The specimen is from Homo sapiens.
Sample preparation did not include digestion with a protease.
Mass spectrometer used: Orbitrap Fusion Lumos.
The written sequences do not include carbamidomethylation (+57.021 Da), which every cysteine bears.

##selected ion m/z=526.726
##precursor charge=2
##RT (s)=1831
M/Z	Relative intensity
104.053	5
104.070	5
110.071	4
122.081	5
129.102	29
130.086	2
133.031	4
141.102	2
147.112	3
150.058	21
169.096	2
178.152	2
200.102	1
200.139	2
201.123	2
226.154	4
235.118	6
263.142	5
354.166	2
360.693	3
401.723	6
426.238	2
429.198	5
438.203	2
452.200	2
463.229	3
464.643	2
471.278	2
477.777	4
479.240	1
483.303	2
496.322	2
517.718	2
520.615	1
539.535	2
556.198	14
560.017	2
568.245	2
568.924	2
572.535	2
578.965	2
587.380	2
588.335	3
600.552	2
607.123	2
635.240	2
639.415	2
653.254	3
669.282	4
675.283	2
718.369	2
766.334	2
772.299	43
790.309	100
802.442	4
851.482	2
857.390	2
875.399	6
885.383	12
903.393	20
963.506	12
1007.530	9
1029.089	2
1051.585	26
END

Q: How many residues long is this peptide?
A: Residues: 9.

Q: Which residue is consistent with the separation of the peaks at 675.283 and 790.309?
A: That is a gap of 115.026, so it matches aspartate (D) (residue mass 115.027).

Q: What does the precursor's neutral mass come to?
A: It is 1051.437 Da, since (m/z − 1.00728) × 2 gives that value.

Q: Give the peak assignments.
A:
104.05,M immonium
110.07,H immonium
150.06,y(1)
235.12,b(2)
263.14,y(2)
354.17,b(3)-H2O
452.20,b(8)^2
517.72,precursor-H2O^2
653.25,PHTDSD internal
675.28,b(6)
772.30,b(7)-H2O
790.31,b(7)
875.40,a(8)
885.38,b(8)-H2O
903.39,b(8)

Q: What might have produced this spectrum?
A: HPHTDSDLM
P(correct): 98%
Competing matches: n/a

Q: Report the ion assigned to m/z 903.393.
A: Ion b(8) is the peak at m/z 903.393: the first 8 residues (HPHTDSDL), charge 1+.

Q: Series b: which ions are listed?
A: b2, b6, b7 and b8.

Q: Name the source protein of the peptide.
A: Lymphoid enhancer-binding factor 1 (LEF1, Q9UJU2), residues 272 to 280.